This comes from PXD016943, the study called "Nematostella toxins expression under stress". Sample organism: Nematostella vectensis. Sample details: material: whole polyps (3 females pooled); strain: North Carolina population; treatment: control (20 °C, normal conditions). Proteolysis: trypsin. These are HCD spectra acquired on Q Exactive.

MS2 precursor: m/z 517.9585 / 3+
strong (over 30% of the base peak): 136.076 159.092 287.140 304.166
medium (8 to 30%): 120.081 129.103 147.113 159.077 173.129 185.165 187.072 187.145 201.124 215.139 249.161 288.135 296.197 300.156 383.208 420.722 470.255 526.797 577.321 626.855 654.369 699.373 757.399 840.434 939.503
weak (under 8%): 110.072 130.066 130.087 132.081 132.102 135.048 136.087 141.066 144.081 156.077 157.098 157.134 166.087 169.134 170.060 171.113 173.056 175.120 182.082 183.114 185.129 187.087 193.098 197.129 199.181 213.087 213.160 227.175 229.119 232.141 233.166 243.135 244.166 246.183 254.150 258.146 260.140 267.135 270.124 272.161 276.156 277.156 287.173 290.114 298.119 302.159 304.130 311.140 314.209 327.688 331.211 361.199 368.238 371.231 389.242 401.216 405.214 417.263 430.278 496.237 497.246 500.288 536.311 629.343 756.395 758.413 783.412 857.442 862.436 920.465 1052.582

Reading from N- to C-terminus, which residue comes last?
The residue is arginine (R).

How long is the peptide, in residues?
15 residues in total.

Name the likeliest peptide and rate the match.
1) DALVTLVGEHSVVGR (prob. 99%)

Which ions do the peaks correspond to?
110.072: immonium H; 159.077: a2; 175.120: y1; 187.072: b2; 232.141: y2; 272.161: a3; 296.197: LVT-H2O internal; 300.156: b3; 314.209: LVT internal; 327.688: y6++; 331.211: y3; 371.231: TLVG internal; 383.208: y7-H2O++; 420.722: y8++; 430.278: y4; 470.255: y9++; 500.288: y5-NH3; 526.797: y10++; 577.321: y11++; 626.855: y12++; 654.369: y6; 783.412: y7; 840.434: y8; 939.503: y9; 1052.582: y10

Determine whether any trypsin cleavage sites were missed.
The peptide contains none.

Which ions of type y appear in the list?
y1, y2, y3, y4, y6, y7, y8, y9, y10, y11 and y12.

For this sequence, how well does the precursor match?
The mass error is +7.7 ppm, as the calculated m/z is 517.9545.

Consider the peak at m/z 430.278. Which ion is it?
m/z 430.278, ion y4, the last 4 residues (VVGR), charge 1+.